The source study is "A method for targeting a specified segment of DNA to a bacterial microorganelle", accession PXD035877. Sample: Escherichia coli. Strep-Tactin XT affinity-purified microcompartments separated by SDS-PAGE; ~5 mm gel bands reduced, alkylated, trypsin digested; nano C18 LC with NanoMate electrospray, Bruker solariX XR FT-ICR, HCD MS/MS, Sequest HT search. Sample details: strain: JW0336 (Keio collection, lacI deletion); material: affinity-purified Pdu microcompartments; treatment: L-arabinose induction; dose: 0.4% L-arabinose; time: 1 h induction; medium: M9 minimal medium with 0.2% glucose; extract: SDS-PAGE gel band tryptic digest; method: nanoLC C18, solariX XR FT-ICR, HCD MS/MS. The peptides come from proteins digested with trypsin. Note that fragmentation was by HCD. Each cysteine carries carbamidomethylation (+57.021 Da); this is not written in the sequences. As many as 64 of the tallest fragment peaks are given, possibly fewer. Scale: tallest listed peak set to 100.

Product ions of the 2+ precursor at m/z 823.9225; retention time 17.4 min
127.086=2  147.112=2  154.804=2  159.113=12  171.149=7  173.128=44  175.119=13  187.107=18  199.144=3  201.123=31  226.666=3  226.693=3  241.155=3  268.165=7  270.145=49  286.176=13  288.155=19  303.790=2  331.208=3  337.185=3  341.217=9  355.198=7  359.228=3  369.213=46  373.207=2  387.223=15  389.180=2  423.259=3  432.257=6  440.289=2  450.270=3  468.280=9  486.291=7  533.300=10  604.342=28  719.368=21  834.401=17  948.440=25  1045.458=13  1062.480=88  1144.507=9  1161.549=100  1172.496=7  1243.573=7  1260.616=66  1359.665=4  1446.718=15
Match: SISVVVNNDDATTGVR
How sure: 0.99
Competing matches: none in contention
PTMs: none
Theoretical neutral mass: 1645.8271 Da
Precursor mass error: +2.0 ppm
Bond coverage: 13 of 15
Source protein: Bifunctional aspartokinase/homoserine dehydrogenase 1 (thrA, P00561)
Position in protein: 438-453
Protein's organism: Escherichia coli
Stretches of unproven order: S1-I2, G14-V15
Identified fragments: [(159.11, "int. SV-28"), (171.15, "int. VV-28"), (173.13, "a2"), (175.12, "y1"), (187.11, "int. SV"), (199.14, "int. VV"), (201.12, "b2"), (268.17, "int. SVV-18"), (270.15, "b3-18"), (286.18, "int. SVV"), (288.16, "b3"), (331.21, "y3"), (359.23, "a4"), (369.21, "b4-18"), (387.22, "b4"), (432.26, "y4"), (468.28, "b5-18"), (486.29, "b5"), (533.30, "y5"), (604.34, "y6"), (719.37, "y7"), (834.40, "y8"), (948.44, "y9"), (1045.46, "y10-17"), (1062.48, "y10"), (1161.55, "y11"), (1260.62, "y12"), (1446.72, "y14")]